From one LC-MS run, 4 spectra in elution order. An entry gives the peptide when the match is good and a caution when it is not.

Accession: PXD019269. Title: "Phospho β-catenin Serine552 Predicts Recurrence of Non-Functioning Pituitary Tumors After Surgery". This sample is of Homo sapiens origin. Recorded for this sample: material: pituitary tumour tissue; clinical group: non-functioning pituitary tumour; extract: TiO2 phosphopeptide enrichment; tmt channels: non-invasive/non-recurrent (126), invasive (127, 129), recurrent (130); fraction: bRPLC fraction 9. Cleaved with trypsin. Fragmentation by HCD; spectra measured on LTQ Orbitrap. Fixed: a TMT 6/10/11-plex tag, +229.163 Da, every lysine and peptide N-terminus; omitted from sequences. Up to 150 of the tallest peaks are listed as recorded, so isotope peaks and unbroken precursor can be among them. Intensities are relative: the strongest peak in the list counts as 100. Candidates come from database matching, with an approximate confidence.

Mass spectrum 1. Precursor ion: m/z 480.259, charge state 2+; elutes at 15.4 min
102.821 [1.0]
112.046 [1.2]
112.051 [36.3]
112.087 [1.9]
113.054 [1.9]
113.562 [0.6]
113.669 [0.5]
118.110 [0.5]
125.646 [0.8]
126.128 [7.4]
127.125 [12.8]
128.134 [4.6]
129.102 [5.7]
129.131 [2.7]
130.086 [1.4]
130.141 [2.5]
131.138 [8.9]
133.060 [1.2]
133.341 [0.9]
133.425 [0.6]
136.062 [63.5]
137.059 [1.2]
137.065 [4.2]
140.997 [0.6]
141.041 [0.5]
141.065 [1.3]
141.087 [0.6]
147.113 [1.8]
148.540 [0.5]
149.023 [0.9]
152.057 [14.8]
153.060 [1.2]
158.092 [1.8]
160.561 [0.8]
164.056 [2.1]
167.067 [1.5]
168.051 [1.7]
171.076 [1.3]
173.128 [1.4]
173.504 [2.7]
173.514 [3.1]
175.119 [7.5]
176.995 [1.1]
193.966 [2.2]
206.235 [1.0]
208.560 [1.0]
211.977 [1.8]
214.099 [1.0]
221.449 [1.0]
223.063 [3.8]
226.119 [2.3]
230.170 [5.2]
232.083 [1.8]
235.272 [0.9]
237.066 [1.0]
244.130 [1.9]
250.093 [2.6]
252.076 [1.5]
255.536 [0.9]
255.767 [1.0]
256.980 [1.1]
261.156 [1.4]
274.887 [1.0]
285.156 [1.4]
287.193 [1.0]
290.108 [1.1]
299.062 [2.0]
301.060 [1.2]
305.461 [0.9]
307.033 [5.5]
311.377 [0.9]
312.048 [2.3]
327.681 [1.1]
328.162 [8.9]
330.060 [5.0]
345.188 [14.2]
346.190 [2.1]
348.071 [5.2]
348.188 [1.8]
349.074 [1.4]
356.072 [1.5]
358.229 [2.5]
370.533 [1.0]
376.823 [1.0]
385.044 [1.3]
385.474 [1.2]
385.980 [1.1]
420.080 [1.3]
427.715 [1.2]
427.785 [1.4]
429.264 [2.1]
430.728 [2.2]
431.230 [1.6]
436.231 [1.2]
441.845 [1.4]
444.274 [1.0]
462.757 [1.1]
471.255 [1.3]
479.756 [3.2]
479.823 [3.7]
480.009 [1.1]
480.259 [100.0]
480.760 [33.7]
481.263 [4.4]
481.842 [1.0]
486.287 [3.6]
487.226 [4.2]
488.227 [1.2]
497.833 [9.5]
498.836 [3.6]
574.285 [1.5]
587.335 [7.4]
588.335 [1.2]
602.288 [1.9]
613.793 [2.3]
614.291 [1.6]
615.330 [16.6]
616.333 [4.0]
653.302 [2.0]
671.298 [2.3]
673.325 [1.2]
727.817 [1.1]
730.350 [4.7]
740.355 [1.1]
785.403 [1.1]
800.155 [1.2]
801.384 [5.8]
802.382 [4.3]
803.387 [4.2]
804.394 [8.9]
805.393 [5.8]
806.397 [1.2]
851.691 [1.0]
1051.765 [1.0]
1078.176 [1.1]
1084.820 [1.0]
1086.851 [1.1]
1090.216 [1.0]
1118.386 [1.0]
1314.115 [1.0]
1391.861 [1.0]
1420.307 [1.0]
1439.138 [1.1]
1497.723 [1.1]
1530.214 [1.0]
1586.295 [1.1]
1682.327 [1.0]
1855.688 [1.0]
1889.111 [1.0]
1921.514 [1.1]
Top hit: GAGADSPR (very low, 30%)
Annotation: 175.119 -> y1, 602.288 -> y6, 673.325 -> y7, 287.193 -> b1, 358.229 -> b2, 486.287 -> b4, 785.403 -> b7, 158.092 -> y1-NH3, 328.162 -> y7-H2O^2, 471.255 -> precursor-H2O^2, 480.259 -> precursor^2, 112.087 -> R-NH3 immonium, 230.170 -> tag ion, 126.128 -> tag reporter, 127.125 -> tag reporter, 128.134 -> tag reporter, 129.131 -> tag reporter, 130.141 -> tag reporter, 131.138 -> tag reporter, 480.760 -> precursor^2 iso1, 481.263 -> precursor^2 iso2

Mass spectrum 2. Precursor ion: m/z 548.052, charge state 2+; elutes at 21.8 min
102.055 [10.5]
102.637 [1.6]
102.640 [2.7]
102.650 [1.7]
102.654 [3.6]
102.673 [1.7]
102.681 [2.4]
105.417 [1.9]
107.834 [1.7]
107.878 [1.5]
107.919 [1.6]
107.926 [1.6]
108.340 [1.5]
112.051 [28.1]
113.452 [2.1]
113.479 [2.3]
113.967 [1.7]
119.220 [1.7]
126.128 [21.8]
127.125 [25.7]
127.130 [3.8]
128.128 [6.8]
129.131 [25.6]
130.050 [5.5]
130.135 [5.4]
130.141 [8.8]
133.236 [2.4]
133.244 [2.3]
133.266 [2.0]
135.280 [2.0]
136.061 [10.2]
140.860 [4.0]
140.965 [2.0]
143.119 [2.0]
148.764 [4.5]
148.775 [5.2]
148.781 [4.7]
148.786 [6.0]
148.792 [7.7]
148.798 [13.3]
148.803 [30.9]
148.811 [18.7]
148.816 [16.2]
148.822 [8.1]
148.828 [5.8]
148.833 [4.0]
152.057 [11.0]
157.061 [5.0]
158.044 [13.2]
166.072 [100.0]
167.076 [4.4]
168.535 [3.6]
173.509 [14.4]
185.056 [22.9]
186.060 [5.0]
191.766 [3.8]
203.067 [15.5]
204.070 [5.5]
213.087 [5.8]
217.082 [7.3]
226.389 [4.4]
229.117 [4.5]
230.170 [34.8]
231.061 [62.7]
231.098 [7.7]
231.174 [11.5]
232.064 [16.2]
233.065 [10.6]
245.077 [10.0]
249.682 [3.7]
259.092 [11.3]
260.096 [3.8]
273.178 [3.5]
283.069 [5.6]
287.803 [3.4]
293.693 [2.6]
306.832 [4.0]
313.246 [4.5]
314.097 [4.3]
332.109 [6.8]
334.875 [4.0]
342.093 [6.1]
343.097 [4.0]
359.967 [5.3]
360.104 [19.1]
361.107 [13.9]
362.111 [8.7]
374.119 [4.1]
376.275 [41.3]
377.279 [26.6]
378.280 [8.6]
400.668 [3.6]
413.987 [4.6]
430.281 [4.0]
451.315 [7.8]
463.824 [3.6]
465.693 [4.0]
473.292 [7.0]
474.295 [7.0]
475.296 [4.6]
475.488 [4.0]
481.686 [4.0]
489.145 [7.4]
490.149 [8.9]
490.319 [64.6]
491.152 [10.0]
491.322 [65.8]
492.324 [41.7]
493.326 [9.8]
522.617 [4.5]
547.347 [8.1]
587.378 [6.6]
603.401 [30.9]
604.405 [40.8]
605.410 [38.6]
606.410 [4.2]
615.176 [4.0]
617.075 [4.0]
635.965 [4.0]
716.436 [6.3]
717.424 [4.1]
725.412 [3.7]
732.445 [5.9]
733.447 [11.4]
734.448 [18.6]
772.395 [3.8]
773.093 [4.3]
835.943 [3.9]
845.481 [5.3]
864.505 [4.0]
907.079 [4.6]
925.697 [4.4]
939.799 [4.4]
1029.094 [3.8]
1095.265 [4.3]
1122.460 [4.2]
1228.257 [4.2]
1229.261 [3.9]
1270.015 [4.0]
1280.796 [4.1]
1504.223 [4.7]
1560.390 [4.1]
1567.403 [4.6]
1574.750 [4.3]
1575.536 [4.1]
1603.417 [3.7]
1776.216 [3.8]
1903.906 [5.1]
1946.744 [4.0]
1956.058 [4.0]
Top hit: unknown

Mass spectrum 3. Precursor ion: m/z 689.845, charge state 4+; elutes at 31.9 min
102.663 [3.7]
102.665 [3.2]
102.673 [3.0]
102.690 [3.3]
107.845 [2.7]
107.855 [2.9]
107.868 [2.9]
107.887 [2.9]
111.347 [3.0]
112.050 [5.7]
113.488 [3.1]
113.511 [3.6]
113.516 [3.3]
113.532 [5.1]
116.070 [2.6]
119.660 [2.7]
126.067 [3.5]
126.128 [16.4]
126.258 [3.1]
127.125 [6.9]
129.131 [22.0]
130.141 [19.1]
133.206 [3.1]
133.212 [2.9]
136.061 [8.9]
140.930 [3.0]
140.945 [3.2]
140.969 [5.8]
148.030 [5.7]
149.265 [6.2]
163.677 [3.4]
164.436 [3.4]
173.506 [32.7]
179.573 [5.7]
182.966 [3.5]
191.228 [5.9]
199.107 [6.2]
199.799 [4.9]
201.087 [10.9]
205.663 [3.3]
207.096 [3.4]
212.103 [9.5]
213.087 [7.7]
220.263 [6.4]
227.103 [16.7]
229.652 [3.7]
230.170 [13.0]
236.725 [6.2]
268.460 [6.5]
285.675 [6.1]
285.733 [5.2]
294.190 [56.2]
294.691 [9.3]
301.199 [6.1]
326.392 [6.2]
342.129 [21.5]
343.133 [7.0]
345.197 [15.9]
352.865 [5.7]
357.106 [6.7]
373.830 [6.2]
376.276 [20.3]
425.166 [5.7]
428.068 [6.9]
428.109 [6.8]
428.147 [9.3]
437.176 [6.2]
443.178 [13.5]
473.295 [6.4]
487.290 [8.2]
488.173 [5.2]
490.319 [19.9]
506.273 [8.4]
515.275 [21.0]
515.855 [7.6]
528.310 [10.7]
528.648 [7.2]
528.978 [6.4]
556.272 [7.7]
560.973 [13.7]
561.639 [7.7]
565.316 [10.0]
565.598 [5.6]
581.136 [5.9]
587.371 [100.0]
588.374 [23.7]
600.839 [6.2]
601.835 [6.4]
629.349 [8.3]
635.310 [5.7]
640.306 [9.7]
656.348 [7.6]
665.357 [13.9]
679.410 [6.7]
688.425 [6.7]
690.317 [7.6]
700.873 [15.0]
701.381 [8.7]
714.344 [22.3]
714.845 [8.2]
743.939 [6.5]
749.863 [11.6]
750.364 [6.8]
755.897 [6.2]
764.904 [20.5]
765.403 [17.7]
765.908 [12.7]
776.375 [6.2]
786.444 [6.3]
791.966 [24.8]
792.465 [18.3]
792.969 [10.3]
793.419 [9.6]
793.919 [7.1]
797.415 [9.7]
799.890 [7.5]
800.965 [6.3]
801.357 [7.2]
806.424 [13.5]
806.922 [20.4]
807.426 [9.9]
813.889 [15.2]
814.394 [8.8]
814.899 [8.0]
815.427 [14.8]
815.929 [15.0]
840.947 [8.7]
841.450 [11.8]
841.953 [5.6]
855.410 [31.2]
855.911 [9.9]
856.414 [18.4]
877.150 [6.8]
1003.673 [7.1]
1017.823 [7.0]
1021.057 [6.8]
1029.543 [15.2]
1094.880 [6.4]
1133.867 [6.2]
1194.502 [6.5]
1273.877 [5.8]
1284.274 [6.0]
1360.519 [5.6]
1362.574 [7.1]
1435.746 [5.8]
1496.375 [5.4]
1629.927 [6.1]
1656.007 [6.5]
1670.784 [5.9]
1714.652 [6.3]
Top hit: DSPSKSS(ph)AEAQTPEDTPNK (low, 50%) / DSPSKS(ph)SAEAQTPEDTPNK (very low, 35%) / DS(ph)PSKSSAEAQTPEDTPNK (very low, 10%)
The fragments leave the site open.
Annotation (best match): 376.276 -> y1, 490.319 -> y2, 587.371 -> y3, 294.190 -> y3^2, 1029.543 -> y7, 515.275 -> y7^2, 345.197 -> b1, 487.290 -> b5^2, 714.344 -> b9^2, 749.863 -> b10^2, 813.889 -> b11^2, 473.295 -> y2-NH3, 285.675 -> y3-NH3^2, 506.273 -> y7-H2O^2, 799.890 -> y13-H3PO4^2, 565.316 -> b7-H3PO4^2, 600.839 -> b8-H3PO4^2, 700.873 -> b10-H3PO4^2, 764.904 -> b11-H3PO4^2, 815.427 -> b12-H3PO4^2, 855.410 -> b12-H2O^2, 199.107 -> int(TP), 201.087 -> int(AE), 212.103 -> int(PN), 227.103 -> int(PE), 342.129 -> int(PED), 443.178 -> int(TPED), 230.170 -> tag ion, 126.128 -> tag reporter, 127.125 -> tag reporter, 129.131 -> tag reporter, 130.141 -> tag reporter, 294.691 -> y3^2 iso1, 343.133 -> int(PED) iso1, 588.374 -> y3 iso1, 701.381 -> b10-H3PO4^2 iso1, 714.845 -> b9^2 iso1, 750.364 -> b10^2 iso1, 765.403 -> b11-H3PO4^2 iso1, 765.908 -> b11-H3PO4^2 iso2, 814.394 -> b11^2 iso1, 814.899 -> b11^2 iso2, 815.929 -> b12-H3PO4^2 iso1, 855.911 -> b12-H2O^2 iso1, 856.414 -> b12-H2O^2 iso2

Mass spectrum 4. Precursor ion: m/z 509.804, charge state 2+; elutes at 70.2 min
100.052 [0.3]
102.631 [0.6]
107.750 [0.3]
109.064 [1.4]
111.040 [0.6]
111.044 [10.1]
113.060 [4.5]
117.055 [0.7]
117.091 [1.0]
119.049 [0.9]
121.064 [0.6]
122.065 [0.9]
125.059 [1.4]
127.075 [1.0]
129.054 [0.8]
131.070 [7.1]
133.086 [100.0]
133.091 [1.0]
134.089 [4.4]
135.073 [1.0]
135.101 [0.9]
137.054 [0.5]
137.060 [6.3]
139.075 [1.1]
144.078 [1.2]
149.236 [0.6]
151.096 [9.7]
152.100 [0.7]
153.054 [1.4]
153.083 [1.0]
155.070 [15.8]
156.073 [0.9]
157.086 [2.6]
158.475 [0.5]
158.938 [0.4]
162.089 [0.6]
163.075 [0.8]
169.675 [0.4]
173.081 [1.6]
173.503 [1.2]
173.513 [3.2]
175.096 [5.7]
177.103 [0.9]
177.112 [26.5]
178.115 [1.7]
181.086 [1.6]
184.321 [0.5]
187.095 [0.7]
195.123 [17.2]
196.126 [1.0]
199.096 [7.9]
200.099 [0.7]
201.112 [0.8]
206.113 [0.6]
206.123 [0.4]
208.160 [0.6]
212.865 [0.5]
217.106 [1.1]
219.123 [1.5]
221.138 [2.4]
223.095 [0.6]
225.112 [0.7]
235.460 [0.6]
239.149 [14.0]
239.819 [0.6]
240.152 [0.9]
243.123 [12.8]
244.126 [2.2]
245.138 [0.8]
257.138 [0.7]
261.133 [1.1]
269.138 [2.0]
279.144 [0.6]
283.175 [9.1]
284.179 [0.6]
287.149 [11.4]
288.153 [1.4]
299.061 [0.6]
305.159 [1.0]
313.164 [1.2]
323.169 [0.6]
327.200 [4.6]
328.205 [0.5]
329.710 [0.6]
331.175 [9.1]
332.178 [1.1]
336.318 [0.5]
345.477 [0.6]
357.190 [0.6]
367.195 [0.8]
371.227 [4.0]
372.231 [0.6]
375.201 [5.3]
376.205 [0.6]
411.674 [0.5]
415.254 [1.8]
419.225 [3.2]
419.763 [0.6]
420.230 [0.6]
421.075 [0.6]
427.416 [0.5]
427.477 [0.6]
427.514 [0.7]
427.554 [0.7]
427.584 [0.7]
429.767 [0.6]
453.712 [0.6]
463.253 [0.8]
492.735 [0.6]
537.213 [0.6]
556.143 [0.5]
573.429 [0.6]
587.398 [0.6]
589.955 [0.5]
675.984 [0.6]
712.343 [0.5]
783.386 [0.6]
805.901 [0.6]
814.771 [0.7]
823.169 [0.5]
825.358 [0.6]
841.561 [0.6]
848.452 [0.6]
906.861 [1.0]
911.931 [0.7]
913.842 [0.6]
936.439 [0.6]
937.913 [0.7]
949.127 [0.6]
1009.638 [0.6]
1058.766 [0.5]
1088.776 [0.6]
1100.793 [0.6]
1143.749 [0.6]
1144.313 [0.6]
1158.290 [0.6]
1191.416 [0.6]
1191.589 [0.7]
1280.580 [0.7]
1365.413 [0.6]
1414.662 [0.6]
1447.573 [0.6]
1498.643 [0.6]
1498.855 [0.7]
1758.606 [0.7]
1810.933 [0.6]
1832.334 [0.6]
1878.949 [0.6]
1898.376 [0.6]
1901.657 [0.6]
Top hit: unassigned